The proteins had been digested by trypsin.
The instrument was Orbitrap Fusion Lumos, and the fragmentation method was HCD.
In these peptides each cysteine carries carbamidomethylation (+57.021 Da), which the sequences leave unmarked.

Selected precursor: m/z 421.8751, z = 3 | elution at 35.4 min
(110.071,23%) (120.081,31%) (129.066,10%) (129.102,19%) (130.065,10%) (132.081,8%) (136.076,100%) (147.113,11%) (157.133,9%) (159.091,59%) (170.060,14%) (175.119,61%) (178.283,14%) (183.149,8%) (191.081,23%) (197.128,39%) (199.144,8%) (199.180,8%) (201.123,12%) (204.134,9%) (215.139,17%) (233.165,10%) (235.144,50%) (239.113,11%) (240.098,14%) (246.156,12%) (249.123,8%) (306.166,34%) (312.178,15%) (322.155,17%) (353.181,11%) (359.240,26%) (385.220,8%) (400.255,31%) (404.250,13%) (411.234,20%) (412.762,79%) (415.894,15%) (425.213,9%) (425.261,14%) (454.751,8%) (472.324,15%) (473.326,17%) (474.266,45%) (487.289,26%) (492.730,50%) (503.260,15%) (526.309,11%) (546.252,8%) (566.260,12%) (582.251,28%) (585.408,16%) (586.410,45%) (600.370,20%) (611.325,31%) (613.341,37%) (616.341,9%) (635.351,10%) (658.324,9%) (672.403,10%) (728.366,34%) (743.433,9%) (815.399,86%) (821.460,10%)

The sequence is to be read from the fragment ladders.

The precursor is at m/z 421.8751, its charge is 3+, and its neutral mass is 1262.603 Da.

y series (read from the C-terminus; start 19.018, water plus a proton):
y1 175.119: +156.101 = R
y2 312.178: +137.059 = H
y3 425.261: +113.083 = L/I
y4 526.309: +101.048 = T
y5 613.341: +87.032 = S
y6 728.366: +115.025 = D
y7 815.399: +87.033 = S
Step from the final y ion to the whole peptide (MH+): 448.21 = residues not identified by this step

Reading, N- to C-terminus: [448.21]SDSTLHR (unresolved stretches are given as masses). L is written for L/I.

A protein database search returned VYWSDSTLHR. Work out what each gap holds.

448.21 Da is VYW, whose residues add up to 448.211.
Calculated mass 1262.604 Da; observed 1262.603 Da.

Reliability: very high, 99%
Identified fragments: 110.07: imm(H), 136.08: imm(Y), 159.09: imm(W), 175.12: y1, 235.14: a2, 312.18: y2, 425.26: y3, 492.73: y8-NH3 2+, 526.31: y4, 613.34: y5, 728.37: y6, 815.40: y7